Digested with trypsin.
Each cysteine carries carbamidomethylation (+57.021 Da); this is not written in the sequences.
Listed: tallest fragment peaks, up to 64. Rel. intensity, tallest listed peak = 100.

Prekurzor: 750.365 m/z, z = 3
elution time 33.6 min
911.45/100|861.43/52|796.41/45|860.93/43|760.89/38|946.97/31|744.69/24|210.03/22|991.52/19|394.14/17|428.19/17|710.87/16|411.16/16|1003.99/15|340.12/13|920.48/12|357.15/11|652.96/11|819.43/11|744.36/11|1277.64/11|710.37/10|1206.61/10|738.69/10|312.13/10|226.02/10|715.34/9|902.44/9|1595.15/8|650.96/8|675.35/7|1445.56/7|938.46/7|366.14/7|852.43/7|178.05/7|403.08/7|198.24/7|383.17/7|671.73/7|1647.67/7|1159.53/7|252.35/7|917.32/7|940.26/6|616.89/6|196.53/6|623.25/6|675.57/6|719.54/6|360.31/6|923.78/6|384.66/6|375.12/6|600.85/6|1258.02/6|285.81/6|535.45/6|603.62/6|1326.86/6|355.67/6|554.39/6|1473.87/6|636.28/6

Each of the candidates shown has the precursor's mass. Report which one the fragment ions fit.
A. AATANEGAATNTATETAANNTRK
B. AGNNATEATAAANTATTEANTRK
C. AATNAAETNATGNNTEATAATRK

Option: B; peptide: AGNNATEATAAANTATTEANTRK.

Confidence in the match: 99%
Fragment assignments: y(7) 819.43, y(8) 920.48, y(9) 991.52, y(11) 1206.61, y(12) 1277.64, y(14)++ 710.37, y(15)++ 760.89, y(16)++ 796.41, y(17)++ 860.93, y(18)++ 911.45, y(19)++ 946.97, y(20)++ 1003.99, b(4) 357.15, b(5) 428.19, y(18)-H2O++ 902.44, y(19)-NH3++ 938.46, b(4)-NH3 340.12, b(5)-NH3 411.16, parent-H2O+++ 744.36, parent-NH3+++ 744.69, y(14)++ M+1 710.87, y(17)++ M+1 861.43